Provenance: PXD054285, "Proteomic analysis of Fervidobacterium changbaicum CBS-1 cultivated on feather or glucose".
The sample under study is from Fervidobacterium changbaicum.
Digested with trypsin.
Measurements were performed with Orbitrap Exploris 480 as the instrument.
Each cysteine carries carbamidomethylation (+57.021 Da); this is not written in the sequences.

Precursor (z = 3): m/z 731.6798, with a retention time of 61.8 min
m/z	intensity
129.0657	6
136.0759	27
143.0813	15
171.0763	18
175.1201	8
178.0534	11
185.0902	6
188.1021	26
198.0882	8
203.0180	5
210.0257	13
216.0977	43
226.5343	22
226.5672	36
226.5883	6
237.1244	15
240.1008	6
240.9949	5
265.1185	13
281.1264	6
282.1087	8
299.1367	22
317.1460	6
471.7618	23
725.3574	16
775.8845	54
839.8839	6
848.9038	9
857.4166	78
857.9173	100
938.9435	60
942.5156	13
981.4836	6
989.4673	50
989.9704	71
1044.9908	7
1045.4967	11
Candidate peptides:
1. NTTYYTTQYDLYAYTRR - 90%
Modifications: none
Calculated mass: 2192.0174 Da
Error: +0.1 ppm
Share of listed intensity explained: 77%
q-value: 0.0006
Protein match: Ig-like domain (Group 3) (CBS1_04245, A0ABX5QRR5)
Species: Fervidobacterium changbaicum
Observed mass: 2192.018 Da
Marked peaks:
136.0759,imm(Y)
175.1201,y_1
188.1021,a_2
198.0882,b_2-18
216.0977,b_2
237.1244,internal-TY-28
265.1185,internal-TY
299.1367,b_3-18
317.1460,b_3
471.7618,y_7^2
725.3574,y_11^2
775.8845,y_12^2
848.9038,y_13-17^2
857.4166,y_13^2
857.9173,y_13^2 13C
938.9435,y_14^2
942.5156,y_7
989.4673,y_15^2
989.9704,y_15^2 13C